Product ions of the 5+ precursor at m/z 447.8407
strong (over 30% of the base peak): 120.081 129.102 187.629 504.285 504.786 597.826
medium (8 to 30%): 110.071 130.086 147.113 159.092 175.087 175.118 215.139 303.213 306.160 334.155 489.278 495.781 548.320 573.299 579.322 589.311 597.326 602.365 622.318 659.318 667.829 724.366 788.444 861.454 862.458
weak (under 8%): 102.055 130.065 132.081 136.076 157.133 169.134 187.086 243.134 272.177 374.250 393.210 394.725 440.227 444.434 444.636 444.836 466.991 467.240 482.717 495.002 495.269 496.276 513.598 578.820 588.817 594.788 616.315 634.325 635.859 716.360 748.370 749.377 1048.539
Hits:
#1 KLEPQTHAYHEIWLDAKR (99%)
Mods: none
Bond coverage: 9 of 17
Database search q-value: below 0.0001
Protein: Sulfite reductase (NADPH) (Amuc_1294, B2URN3)
Organism: Akkermansia muciniphila
Peak assignments:
* 175.118 = y1
* 303.213 = y2
* 374.250 = y3
* 187.629 = y3^2
* 489.278 = y4
* 602.365 = y5
* 788.444 = y6
* 394.725 = y6^2
* 513.598 = y12^3
* 622.318 = y15^3
* 667.829 = b11^2
* 724.366 = b12^2
* 579.322 = b5-NH3
* 594.788 = b10-NH3^2
* 659.318 = b11-NH3^2
* 444.434 = parent-NH3^5
* 102.055 = E immonium
* 110.071 = H immonium
* 136.076 = Y immonium
* 159.092 = W immonium
* 444.636 = parent-NH3^5 13C
* 444.836 = parent-NH3^5 13C2

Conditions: The sample analysed here came from Akkermansia muciniphila ATCC BAA-835. Sample details: strain: MucT (ATCC BAA-835); material: cells; medium: basal medium; treatment: vehicle control; time: 12 h. Digestion enzyme: trypsin. MS2 spectra: HCD, acquired on Orbitrap Exploris 480.